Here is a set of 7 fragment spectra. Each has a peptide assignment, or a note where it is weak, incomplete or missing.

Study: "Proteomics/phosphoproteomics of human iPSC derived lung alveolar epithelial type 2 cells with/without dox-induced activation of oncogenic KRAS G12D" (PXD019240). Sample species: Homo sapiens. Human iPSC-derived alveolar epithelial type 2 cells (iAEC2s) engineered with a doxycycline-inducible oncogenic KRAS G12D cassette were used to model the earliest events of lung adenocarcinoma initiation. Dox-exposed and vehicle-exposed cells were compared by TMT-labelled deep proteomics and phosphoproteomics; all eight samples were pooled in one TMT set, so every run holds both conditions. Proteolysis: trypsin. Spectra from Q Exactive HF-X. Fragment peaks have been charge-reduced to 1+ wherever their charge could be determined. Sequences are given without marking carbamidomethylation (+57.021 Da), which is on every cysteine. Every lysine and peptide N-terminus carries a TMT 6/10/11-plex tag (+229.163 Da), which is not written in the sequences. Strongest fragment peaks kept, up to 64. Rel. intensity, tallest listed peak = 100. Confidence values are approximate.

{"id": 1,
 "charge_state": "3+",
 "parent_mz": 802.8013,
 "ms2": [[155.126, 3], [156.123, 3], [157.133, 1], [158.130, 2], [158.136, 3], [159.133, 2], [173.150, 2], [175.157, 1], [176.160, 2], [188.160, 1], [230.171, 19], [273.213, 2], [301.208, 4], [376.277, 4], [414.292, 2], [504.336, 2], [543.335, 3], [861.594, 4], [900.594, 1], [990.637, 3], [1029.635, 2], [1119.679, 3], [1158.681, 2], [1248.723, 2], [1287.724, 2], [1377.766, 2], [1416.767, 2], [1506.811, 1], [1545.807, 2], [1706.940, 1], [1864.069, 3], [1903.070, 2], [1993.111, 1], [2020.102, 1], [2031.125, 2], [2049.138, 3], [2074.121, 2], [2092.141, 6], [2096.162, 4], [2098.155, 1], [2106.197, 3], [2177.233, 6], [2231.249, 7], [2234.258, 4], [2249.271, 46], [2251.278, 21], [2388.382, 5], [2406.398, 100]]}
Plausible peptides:
1. ALEKEEEEEKQK 0.99
Formula: C94[13C]16H184N20[15N]4O34
Calculated monoisotopic mass: 2405.3825 Da
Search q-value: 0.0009
Labelled peaks: intact tag = 230.171; a1 = 273.213; b1 = 301.208; y1 = 376.277; b2 = 414.292; y2 = 504.336; b3 = 543.335; y3 = 861.594; b4 = 900.594; y4 = 990.637; b5 = 1029.635; y5 = 1119.679; b6 = 1158.681; y6 = 1248.723; b7 = 1287.724; y7 = 1377.766; b8 = 1416.767; y8 = 1506.811; b9 = 1545.807; y9 = 1864.069; b10 = 1903.070; y10 = 1993.111; b11 = 2031.125; y11 = 2106.197; parent = 2406.398

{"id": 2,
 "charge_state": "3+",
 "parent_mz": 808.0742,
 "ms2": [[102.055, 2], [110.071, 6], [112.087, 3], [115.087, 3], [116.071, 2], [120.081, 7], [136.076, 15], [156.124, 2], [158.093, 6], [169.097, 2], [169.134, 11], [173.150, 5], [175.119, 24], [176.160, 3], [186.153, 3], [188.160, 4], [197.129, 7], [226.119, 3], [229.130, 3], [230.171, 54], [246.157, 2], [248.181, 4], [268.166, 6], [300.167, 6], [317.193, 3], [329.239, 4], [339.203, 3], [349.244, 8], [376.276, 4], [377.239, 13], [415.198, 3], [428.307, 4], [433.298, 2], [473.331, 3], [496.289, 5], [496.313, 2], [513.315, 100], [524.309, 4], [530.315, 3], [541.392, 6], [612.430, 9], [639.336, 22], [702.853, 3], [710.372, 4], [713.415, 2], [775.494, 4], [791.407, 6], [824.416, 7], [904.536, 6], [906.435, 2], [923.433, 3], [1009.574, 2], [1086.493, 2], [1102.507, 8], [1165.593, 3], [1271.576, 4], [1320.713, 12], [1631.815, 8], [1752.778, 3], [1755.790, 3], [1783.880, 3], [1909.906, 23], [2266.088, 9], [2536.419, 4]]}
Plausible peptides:
1. FFDANYDGKDYDPVAAR 0.99
Formula: C105[13C]8H162N24[15N]2O33
Calculated monoisotopic mass: 2421.2007 Da
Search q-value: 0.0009
Labelled peaks: imm R-NH3 = 112.087; imm F = 120.081; imm Y = 136.076; y1-NH3 = 158.093; internal PV-CO = 169.134; y1 = 175.119; internal PV = 197.129; y2-NH3 = 229.130; intact tag = 230.171; y2 = 246.157; internal PVA = 268.166; y3-NH3 = 300.167; y3 = 317.193; internal PVAA = 339.203; a1 = 349.244; b1 = 377.239; y5-NH3 = 496.289; a2 = 496.313; y5 = 513.315; b2 = 524.309; internal DGK = 530.315; b3 = 639.336; b4 = 710.372; y7 = 791.407; b5 = 824.416; y8 = 906.435; b7 = 1102.507; y10 = 1320.713; b10 = 1631.815; y14 = 1783.880; b12 = 1909.906

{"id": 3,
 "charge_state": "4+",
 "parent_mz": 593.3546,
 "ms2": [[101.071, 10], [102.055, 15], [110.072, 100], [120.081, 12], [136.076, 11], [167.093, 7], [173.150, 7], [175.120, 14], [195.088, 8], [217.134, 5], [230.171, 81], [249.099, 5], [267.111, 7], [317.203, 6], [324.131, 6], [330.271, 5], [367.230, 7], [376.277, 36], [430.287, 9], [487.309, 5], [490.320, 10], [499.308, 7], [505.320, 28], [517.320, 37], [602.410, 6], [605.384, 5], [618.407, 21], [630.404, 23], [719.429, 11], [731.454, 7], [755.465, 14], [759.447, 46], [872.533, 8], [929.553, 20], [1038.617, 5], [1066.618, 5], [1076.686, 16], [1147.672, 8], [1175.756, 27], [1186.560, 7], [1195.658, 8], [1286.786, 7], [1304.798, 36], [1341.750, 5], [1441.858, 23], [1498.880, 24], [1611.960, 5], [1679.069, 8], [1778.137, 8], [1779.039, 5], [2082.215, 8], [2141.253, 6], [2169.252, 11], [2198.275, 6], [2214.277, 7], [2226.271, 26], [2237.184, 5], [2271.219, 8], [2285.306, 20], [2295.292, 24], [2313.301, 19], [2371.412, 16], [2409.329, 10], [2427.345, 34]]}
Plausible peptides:
1. SLSIEIGHEVKTQNK 0.99
Formula: C96[13C]12H183N24[15N]3O31
Calculated monoisotopic mass: 2369.3887 Da
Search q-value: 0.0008
Labelled peaks: imm Q = 101.071; imm E = 102.055; imm H = 110.072; internal GH-CO = 167.093; internal GH = 195.088; intact tag = 230.171; internal HE-H2O = 249.099; internal HE = 267.111; b1 = 317.203; internal GHE = 324.131; y1 = 376.277; b2 = 430.287; y2 = 490.320; b3-H2O = 499.308; b3 = 517.320; a4 = 602.410; b4 = 630.404; y4 = 719.429; a5 = 731.454; b5 = 759.447; b6 = 872.533; b7 = 929.553; a8 = 1038.617; b8 = 1066.618; y5 = 1076.686; y6 = 1175.756; b9 = 1195.658; y7-H2O = 1286.786; y7 = 1304.798; y8 = 1441.858; y9 = 1498.880; y10 = 1611.960

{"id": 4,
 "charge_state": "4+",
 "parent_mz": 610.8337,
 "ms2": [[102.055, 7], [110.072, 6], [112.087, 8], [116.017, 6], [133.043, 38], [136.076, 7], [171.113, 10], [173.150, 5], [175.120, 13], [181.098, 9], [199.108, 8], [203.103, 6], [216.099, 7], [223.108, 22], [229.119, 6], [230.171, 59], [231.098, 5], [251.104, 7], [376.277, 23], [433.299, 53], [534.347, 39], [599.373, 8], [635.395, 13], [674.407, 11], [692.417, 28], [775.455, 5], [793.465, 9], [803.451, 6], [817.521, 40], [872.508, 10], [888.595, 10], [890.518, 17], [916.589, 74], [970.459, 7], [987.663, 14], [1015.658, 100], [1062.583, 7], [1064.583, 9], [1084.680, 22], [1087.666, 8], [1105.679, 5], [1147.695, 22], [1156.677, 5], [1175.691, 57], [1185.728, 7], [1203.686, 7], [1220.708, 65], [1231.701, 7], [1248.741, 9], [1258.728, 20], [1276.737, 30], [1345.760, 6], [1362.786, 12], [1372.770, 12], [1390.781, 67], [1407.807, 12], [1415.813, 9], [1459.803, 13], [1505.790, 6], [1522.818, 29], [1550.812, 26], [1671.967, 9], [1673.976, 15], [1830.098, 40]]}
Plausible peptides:
1. TKEVVCTNCPTGTTGK 0.99
Formula: C94[13C]12H181N24[15N]3O33S2
Calculated monoisotopic mass: 2439.3070 Da
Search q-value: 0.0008
Labelled peaks: imm E = 102.055; imm C(cam) = 133.043; internal PT-CO = 171.113; internal PT-H2O = 181.098; internal PT = 199.108; internal TT = 203.103; internal TN = 216.099; internal EV = 229.119; intact tag = 230.171; y1 = 376.277; y2 = 433.299; y3 = 534.347; y4 = 635.395; y5-H2O = 674.407; y5 = 692.417; y6-H2O = 775.455; y6 = 793.465; b3 = 817.521; y7-H2O = 872.508; a4 = 888.595; y7 = 890.518; b4 = 916.589; a5 = 987.663; b5 = 1015.658; a6 = 1147.695; b6 = 1175.691; a7 = 1248.741; b7-H2O = 1258.728; b7 = 1276.737; a8 = 1362.786; b8-H2O = 1372.770; b8 = 1390.781; a9 = 1522.818; b9 = 1550.812

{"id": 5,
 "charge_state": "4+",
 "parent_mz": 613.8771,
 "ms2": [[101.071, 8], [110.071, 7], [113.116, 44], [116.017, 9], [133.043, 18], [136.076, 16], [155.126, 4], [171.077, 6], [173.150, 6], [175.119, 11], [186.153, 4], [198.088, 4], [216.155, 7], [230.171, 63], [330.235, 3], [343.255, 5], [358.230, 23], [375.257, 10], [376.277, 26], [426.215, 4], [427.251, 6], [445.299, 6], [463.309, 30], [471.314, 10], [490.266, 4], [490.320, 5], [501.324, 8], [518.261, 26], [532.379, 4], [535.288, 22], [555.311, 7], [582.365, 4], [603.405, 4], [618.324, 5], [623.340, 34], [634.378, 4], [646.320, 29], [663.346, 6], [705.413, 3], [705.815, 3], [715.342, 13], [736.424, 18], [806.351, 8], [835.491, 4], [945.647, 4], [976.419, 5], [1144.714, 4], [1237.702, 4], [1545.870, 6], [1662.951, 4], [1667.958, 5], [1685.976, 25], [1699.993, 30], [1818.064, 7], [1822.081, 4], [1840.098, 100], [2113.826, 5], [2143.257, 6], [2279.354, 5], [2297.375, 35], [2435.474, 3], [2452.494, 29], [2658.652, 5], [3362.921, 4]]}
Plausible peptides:
1. TLQKQSVVYGGKSTIR 0.60
Labelled peaks: imm Q = 101.071; imm Y = 136.076; y1 = 175.119; intact tag = 230.171; b6 = 1144.714; parent = 2452.494

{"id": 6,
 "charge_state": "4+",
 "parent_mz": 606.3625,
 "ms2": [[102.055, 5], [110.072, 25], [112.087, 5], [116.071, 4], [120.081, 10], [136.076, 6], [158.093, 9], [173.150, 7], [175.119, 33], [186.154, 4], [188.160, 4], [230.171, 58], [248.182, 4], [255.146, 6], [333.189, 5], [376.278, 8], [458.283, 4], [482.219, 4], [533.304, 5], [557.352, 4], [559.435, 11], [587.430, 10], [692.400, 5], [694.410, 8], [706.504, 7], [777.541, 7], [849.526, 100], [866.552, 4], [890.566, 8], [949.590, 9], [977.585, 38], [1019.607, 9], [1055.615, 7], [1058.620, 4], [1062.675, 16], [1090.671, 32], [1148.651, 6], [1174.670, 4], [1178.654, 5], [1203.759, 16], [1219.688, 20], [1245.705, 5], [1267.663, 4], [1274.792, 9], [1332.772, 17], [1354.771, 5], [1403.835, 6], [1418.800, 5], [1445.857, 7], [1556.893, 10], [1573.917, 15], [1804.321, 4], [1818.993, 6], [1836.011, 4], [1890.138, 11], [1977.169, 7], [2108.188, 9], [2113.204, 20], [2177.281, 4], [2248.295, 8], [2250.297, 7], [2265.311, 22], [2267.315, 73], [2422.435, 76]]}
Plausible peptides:
1. KFDQLLAEEKSISAR 0.99
Formula: C100[13C]12H187N24[15N]3O31
Calculated monoisotopic mass: 2421.4200 Da
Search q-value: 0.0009
Labelled peaks: imm E = 102.055; imm R-NH3 = 112.087; imm F = 120.081; y1-NH3 = 158.093; y1 = 175.119; intact tag = 230.171; y3 = 333.189; y5 = 533.304; a1 = 559.435; b1 = 587.430; a2 = 706.504; b3 = 849.526; y6 = 890.566; a4 = 949.590; b4 = 977.585; y7 = 1019.607; a5 = 1062.675; b5 = 1090.671; y8 = 1148.651; b6 = 1203.759; y9 = 1219.688; b7 = 1274.792; y10 = 1332.772; b8 = 1403.835; y11 = 1445.857; y12-NH3 = 1556.893; y12 = 1573.917; y14-NH3 = 1818.993; y14 = 1836.011; b10 = 1890.138; b11 = 1977.169; b13 = 2177.281; parent = 2422.435

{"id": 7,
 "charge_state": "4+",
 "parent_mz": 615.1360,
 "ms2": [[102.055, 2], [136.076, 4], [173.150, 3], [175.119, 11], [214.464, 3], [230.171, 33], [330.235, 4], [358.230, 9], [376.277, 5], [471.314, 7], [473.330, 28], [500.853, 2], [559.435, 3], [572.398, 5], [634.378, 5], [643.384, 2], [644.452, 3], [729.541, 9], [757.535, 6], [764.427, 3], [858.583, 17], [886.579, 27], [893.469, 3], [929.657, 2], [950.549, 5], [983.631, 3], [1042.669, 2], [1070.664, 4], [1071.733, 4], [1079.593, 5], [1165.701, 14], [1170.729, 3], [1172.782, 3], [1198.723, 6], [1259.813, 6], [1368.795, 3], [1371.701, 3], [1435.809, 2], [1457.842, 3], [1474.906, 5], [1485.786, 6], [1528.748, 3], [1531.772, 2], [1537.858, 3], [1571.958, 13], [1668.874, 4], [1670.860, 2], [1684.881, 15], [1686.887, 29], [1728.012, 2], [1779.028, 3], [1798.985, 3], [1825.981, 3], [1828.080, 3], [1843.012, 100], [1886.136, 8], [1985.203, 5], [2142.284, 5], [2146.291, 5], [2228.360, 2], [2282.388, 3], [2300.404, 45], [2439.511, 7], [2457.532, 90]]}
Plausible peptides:
1. KGLEPSQSTAAKVPK 0.99
Formula: C99[13C]16H197N23[15N]4O30
Calculated monoisotopic mass: 2456.5138 Da
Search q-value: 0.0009
Labelled peaks: imm E = 102.055; intact tag = 230.171; y1 = 376.277; y2 = 473.330; y5^2 = 500.853; a1 = 559.435; y3 = 572.398; b8-H2O^2 = 634.378; b8^2 = 643.384; b2 = 644.452; a3 = 729.541; b3 = 757.535; a4 = 858.583; b4 = 886.579; y4 = 929.657; b5 = 983.631; a6 = 1042.669; b6 = 1070.664; y6 = 1071.733; a7 = 1170.729; y7 = 1172.782; b7 = 1198.723; y8 = 1259.813; b9-H2O = 1368.795; b10 = 1457.842; y10 = 1474.906; y11 = 1571.958; b12 = 1886.136; b13 = 1985.203; parent = 2457.532